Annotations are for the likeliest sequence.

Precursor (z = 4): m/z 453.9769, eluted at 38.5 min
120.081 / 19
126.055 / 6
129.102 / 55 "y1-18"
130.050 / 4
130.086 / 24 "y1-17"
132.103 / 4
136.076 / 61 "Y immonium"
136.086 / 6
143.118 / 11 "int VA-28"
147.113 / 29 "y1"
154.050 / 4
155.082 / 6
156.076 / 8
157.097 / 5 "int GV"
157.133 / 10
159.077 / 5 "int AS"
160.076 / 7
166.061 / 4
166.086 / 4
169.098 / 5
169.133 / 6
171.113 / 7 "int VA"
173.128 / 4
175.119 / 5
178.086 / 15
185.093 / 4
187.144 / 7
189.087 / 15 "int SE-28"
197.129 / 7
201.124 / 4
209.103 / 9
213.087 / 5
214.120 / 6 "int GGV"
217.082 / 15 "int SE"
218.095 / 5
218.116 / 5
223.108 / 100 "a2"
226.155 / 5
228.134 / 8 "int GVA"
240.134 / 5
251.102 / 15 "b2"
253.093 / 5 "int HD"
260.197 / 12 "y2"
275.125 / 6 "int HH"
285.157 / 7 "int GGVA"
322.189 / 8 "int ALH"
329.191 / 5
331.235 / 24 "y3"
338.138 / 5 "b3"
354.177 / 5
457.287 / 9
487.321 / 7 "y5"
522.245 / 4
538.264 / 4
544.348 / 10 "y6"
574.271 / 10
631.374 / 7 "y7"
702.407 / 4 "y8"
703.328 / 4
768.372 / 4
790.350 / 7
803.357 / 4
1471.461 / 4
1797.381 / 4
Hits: {"SYSEALHHDAASGGVALK": 0.99}
Modifications: none
Monoisotopic mass: 1811.8802 Da
Mass error: -1.0 ppm
Bonds covered: 9 of 17
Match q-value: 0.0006
Protein: BYS1 domain protein, putative (NFIA_040130, A1D0B7)
Residues: 53-70
Residues whose order the peaks leave open: S1-Y2, E4-A10, G14-V15

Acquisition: The sample: material: conidial surface peptides (trypsin shaving); medium: potato dextrose agar. Proteolytic enzyme: trypsin. What were the spectra measured on? Q Exactive HF.